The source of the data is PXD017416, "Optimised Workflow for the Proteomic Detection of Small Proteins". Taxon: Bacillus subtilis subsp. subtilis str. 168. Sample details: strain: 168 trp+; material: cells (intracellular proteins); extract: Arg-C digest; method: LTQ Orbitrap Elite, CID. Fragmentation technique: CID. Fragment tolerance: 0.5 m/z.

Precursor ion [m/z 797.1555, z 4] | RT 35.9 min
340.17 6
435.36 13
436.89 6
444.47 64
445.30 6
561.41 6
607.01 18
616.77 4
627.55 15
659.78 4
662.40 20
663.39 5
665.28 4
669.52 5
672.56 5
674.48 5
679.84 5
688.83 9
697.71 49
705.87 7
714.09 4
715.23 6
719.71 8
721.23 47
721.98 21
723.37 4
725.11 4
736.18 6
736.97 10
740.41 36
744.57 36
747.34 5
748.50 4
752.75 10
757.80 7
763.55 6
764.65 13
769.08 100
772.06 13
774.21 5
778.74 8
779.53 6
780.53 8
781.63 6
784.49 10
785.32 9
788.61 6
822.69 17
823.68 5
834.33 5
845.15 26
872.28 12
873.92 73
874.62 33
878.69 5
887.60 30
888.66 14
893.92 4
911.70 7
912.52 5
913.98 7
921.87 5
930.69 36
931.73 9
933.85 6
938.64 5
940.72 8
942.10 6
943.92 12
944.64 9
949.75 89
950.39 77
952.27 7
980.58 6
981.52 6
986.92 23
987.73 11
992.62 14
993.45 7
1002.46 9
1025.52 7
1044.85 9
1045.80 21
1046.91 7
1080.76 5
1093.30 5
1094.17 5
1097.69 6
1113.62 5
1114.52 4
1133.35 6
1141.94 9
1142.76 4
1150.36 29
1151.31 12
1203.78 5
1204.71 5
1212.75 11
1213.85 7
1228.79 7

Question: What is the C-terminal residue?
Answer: Arginine, symbol R.

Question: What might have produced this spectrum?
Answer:
1) NPQGGISNQEAPIHVSNVMPLDPKTGEVTR (0.99)

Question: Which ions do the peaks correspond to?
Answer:
m/z 949.75: y_27 3+
m/z 873.92: y_24 3+
m/z 444.47: y_8 2+
m/z 697.71: y_19 3+
m/z 721.23: y_20 3+
m/z 930.69: y_26 3+
m/z 887.60: y_8
m/z 1150.36: b_22 2+
m/z 845.15: y_23 3+
m/z 1045.80: y_19 2+
m/z 662.40: y_6
m/z 607.01: y_11 2+
m/z 822.69: y_15 2+
m/z 627.55: y_17 3+
m/z 888.66: y_8 M+1
m/z 772.06: b_15 2+
m/z 872.28: y_16 2+ or b_17 2+
m/z 1212.75: y_11
m/z 1002.46: y_9
m/z 1025.52: b_10
m/z 1213.85: y_11 M+1
m/z 340.17: b_3
m/z 561.41: y_5
m/z 663.39: y_6 M+1